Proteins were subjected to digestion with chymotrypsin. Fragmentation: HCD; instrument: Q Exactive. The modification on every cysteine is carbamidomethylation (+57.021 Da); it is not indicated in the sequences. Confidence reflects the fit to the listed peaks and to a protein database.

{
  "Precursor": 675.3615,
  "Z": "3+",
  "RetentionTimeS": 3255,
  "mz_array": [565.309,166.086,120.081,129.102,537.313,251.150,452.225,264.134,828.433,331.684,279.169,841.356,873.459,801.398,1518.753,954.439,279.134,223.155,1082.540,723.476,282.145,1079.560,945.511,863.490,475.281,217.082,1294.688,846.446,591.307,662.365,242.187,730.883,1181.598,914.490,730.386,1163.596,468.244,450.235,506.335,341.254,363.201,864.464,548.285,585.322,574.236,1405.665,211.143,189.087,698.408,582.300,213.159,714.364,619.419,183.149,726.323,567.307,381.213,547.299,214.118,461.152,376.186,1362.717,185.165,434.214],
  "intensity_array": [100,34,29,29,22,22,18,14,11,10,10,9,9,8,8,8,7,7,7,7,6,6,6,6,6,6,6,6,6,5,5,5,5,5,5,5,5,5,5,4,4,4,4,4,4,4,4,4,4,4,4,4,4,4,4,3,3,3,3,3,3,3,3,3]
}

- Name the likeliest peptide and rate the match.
  HLSNIPPSVSEEDLKVLF (prob. 99%)

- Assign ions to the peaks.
  120.081 = immonium F, 166.086 = y1, 183.149 = internal IP-CO, 185.165 = internal VL-CO, 189.087 = internal SE-CO, 211.143 = internal IP, 213.159 = internal VL, 217.082 = internal SE, 223.155 = a2, 242.187 = internal LK, 251.150 = b2, 264.134 = internal PPS-H2O, 279.169 = y2, 282.145 = internal PPS, 331.684 = b6^2+, 341.254 = internal LKV, 381.213 = internal PPSV, 434.214 = b4-H2O, 452.225 = b4, 461.152 = internal SEED, 468.244 = internal PPSVS, 506.335 = y4, 537.313 = a5, 547.299 = b5-H2O, 548.285 = b5-NH3, 565.309 = b5, 619.419 = y5, 662.365 = b6, 730.386 = y13^2+, 730.883 = y13^2+ M+1, 828.433 = b8-H2O, 846.446 = b8, 863.490 = y7, 873.459 = b16^2+, 945.511 = b9, 1079.560 = y9, 1362.717 = y12, 1405.665 = b13, 1518.753 = b14

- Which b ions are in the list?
  b2, b4, b5, b6, b8, b9, b13, b14 and b16.